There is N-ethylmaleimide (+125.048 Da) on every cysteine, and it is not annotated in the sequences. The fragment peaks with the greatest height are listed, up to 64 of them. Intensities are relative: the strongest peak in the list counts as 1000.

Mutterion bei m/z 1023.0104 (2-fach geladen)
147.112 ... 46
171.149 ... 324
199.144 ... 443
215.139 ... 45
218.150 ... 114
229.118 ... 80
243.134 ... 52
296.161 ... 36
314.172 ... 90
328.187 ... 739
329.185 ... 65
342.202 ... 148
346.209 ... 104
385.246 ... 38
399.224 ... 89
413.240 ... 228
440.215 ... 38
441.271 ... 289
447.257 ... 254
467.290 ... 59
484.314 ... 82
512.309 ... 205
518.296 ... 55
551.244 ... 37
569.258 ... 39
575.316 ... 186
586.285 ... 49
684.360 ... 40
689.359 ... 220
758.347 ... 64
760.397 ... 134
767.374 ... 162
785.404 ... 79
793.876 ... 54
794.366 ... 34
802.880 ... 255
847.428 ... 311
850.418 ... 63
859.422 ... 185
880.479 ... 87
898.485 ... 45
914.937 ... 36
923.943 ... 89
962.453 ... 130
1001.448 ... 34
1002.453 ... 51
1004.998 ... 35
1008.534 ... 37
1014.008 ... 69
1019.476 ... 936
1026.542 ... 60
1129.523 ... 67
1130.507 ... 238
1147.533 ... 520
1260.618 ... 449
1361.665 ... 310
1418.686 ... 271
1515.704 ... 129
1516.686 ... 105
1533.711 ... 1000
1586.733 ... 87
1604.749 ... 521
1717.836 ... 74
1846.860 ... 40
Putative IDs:
  VVELAN(deam)GTLQGDSANGATQAK [99%]
Modified residues: deamidation on N6
Formula: C84H141N25O34
Theoretical neutral mass: 2044.0073 Da
Precursor error: -0.5 ppm
Bond coverage: 19 of 20
Source protein: Cystathionine beta-lyase (FGENESH: predicted gene_1.343, A0A0K3C736)
Location: 439-459
Organism: Rhodotorula toruloides
Neutral mass: 2044.006 Da
Order not shown by the fragments: none
Annotation:
| m/z | ion |
|---|---|
| 147.11 | y1 |
| 171.15 | a2 |
| 199.14 | b2 |
| 215.14 | int. TL |
| 218.15 | y2 |
| 229.12 | int. VE |
| 243.13 | int. EL |
| 296.16 | int. ELA-H2O |
| 314.17 | int. ELA |
| 328.19 | b3 |
| 329.19 | y3-NH3 |
| 342.20 | int. VEL |
| 346.21 | y3 |
| 413.24 | int. VELA |
| 441.27 | b4 |
| 447.26 | y4 |
| 484.31 | a5 |
| 512.31 | b5 |
| 518.30 | y5 |
| 575.32 | y6 |
| 684.36 | b7 |
| 689.36 | y7 |
| 760.40 | y8 |
| 785.40 | b8 |
| 793.88 | y17-H2O^2 |
| 794.37 | y17-NH3^2 |
| 802.88 | y17^2 |
| 847.43 | y9 |
| 850.42 | y18-H2O^2 |
| 859.42 | y18^2 |
| 880.48 | b9-H2O |
| 898.49 | b9 |
| 914.94 | y19-H2O^2 |
| 923.94 | y19^2 |
| 962.45 | y10 |
| 1002.45 | y11-NH3 |
| 1008.53 | b10-H2O |
| 1014.01 | precursor-H2O^2 |
| 1019.48 | y11 |
| 1026.54 | b10 |
| 1129.52 | y12-H2O |
| 1130.51 | y12-NH3 |
| 1147.53 | y12 |
| 1260.62 | y13 |
| 1361.67 | y14 |
| 1418.69 | y15 |
| 1515.70 | y16-H2O |
| 1516.69 | y16-NH3 |
| 1533.71 | y16 |
| 1586.73 | y17-H2O |
| 1604.75 | y17 |
| 1717.84 | y18 |

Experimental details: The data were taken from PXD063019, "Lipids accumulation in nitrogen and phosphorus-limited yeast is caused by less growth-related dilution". Species listed for the study: Yarrowia lipolytica and Rhodotorula toruloides. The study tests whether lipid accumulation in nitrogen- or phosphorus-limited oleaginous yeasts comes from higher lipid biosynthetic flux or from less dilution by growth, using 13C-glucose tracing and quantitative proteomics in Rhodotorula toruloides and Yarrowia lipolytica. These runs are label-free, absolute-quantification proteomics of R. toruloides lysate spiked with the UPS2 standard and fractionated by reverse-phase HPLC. Conditions of this sample: strain: IFO0880; material: cells; method: label-free data-dependent acquisition, Orbitrap Fusion Lumos. The sample was digested using trypsin. Ions fragmented via HCD.